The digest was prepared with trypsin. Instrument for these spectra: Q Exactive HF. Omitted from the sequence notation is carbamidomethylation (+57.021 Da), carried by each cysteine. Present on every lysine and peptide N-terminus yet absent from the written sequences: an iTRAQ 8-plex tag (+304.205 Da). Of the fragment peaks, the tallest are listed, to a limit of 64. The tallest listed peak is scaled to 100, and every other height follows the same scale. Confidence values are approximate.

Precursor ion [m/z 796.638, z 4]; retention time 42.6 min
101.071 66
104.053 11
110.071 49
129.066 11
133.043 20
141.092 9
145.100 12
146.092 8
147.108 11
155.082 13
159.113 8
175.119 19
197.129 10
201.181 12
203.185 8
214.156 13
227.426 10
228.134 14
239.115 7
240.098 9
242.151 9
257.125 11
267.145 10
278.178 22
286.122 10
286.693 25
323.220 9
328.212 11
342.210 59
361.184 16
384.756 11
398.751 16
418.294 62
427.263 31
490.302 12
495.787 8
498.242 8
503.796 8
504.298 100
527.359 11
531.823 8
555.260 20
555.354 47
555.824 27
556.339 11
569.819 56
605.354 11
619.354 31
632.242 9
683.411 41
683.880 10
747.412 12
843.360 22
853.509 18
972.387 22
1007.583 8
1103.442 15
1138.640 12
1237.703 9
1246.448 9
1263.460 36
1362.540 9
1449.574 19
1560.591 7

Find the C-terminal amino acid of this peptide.
That is arginine (R).

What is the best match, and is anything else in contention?
1) IHQIGPGMVQQIQSVCMECQGHGER, very high, 99%

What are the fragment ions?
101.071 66 imm. Q
104.053 11 imm. M
110.071 49 imm. H
129.066 11 ?
133.043 20 imm. C(cam)
141.092 9 ?
145.100 12 ?
146.092 8 ?
147.108 11 ?
155.082 13 int. GP
159.113 8 ?
175.119 19 y1
197.129 10 ?
201.181 12 ?
203.185 8 ?
214.156 13 int. QI-CO
227.426 10 ?
228.134 14 int. VQ
239.115 7 ?
240.098 9 ?
242.151 9 int. QI
257.125 11 int. QQ
267.145 10 ?
278.178 22 b2^2+
286.122 10 int. PGM
286.693 25 ?
323.220 9 ?
328.212 11 ?
342.210 59 b3^2+
361.184 16 y3
384.756 11 ?
398.751 16 b4^2+
418.294 62 b1
427.263 31 b5^2+
490.302 12 ?
495.787 8 b7-NH3^2+
498.242 8 y4
503.796 8 ?
504.298 100 b7^2+
527.359 11 a2
531.823 8 ?
555.260 20 y5
555.354 47 b2
555.824 27 ?
556.339 11 ?
569.819 56 b8^2+
605.354 11 ?
619.354 31 b9^2+
632.242 9 y10^2+
683.411 41 b3
683.880 10 ?
747.412 12 b11^2+
843.360 22 y7
853.509 18 b5
972.387 22 y8
1007.583 8 b7
1103.442 15 y9
1138.640 12 b8
1237.703 9 b9
1246.448 9 y10-NH3
1263.460 36 y10
1362.540 9 y11
1449.574 19 y12
1560.591 7 y13-NH3

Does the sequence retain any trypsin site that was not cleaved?
None present.

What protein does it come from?
DnaJ homolog subfamily A member 1 (DNAJA1, A0A452ERL0), residues 162 to 186 (other genes whose proteins hold it: 1).